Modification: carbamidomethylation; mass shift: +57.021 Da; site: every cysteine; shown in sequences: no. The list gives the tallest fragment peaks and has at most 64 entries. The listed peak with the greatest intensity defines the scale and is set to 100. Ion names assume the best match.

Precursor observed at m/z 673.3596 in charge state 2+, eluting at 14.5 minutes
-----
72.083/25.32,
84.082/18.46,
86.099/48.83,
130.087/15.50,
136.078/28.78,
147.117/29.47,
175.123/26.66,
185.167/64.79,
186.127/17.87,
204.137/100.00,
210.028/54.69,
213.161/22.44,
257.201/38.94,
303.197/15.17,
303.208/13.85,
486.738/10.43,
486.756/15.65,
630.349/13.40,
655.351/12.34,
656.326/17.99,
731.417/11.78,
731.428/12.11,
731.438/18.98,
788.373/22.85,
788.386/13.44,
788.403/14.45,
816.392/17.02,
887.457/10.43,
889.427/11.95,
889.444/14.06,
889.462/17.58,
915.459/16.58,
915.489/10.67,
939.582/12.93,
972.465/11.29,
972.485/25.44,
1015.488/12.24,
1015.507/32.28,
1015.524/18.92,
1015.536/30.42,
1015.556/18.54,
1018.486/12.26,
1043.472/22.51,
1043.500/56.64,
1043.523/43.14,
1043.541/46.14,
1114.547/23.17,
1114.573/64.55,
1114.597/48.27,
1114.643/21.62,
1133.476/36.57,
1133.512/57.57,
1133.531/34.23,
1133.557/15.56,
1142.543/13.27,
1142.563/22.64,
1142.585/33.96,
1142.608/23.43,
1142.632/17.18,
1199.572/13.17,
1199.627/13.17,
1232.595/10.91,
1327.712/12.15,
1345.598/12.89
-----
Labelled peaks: 72.083 = imm V | 84.082 = imm K-NH3 | 130.087 = y1-NH3 | 136.078 = imm Y | 204.137 = y2 | 303.208 = y3 | 486.756 = b9++ | 788.403 = a7 | 816.392 = b7 | 915.459 = b8 | 939.582 = y10 | 972.485 = b9 | 1015.536 = a10 | 1043.523 = b10 | 1114.597 = a11 | 1142.585 = b11 | 1199.627 = b12
Leading candidate: YQDRPGVVGAVGK
Posterior probability: 0.99
Modified residues: none; Calculated monoisotopic mass: 1344.7150 Da; Error: -7.7 ppm; Species: Streptomyces globisporus; Measured neutral mass: 1344.705 Da; Order not shown by the fragments: Y1-D3, R4-V7

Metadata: The origin of the sample is Streptomyces globisporus. The sample: material: mycelium; setting: rhizosphere isolate of wild medicinal plants; medium: ISP-4 broth; time: 3 days growth; extract: intracellular proteins, tryptic digest. Peptides were generated by digestion with trypsin. The mass spectrometer used for acquisition was TripleTOF 5600.